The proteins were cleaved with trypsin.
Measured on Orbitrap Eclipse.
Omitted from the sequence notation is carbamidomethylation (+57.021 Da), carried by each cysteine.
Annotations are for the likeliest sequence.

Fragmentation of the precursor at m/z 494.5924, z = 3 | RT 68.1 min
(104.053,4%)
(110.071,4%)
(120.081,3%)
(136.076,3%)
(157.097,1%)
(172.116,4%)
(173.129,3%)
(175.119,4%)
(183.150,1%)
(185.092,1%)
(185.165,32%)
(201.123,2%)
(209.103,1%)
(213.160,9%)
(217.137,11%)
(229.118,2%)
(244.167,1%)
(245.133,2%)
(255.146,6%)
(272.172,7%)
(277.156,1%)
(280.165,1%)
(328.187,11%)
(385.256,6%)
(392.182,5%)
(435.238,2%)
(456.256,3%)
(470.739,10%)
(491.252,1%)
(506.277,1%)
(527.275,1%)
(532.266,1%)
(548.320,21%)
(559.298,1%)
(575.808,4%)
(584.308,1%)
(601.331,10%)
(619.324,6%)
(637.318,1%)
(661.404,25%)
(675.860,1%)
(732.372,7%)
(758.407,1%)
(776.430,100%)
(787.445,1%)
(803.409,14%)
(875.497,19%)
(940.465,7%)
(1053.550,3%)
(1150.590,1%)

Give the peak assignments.
y(1)+ +R (175.119), y(5)+ (601.331), y(6)+ +M (732.372), y(7)+ +A (803.409), y(8)+ +H (940.465), y(8)++ (470.739), y(9)+ +L (1053.550), y(9)++ (527.275), y(10)+ +P (1150.590), y(10)++ (575.808), y(11)++ +S (619.324), y(12)++ +L (675.860), b(2)+ +ML (245.133), y(5)-NH3+ (584.308), a(2)+ (217.137), internal SPLH (435.238), immonium M (104.053), immonium H (110.071)

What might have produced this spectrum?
{"MLSPLHAMPSLER": "high, 99%"}
Likely co-fragmented peptide: IVDLYIPR/2 at m/z 494.80, with b(2)+ (213.160), y(2)+ (272.172), b(3)+ (328.187), y(3)+ (385.256), y(4)+ (548.320), y(5)+ (661.404), y(6)+ (776.430), y(7)+ (875.497)